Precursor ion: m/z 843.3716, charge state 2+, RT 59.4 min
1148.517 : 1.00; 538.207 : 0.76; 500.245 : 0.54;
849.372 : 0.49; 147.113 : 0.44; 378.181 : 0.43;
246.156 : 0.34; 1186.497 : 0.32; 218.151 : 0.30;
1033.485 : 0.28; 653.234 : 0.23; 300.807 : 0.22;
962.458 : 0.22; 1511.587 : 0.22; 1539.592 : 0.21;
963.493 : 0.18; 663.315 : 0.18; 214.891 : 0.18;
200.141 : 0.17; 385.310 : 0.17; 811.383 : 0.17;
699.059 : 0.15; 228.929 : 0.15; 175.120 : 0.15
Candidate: LRDN(+0.98)YGELADC(+57.02)C(+57.02)AK
Chance of being right: 98%
PTMs: deamidation on N4, carbamidomethylation on C11 and carbamidomethylation on C12
Elemental formula: C68H108N20O26S2
Monoisotopic mass: 1684.7185 Da
Precursor mass error: +6.0 ppm
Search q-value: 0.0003
Protein's organism: Rattus norvegicus
Observed mass: 1684.729 Da
Residues the ladder does not order: L1-N4, G6-E7
Labelled peaks: {"y1": 147.113, "y2": 218.151, "y3": 378.181, "y4": 538.207, "y5": 653.234, "y10": 1186.497, "b4": 500.245, "b5": 663.315, "b7": 849.372, "b8": 962.458, "b9": 1033.485, "b10": 1148.517, "b13": 1539.592, "y2-H2O": 200.141}

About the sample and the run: The analysed material came from Rattus norvegicus. The sample: strain: Sprague-Dawley; material: liver; treatment: none (standard diet alone); dose: 0 mg/kg body weight; medium: standard diet; time: 12 weeks. Cleaved with trypsin. Instrument used: Q Exactive. Fragmentation used: HCD.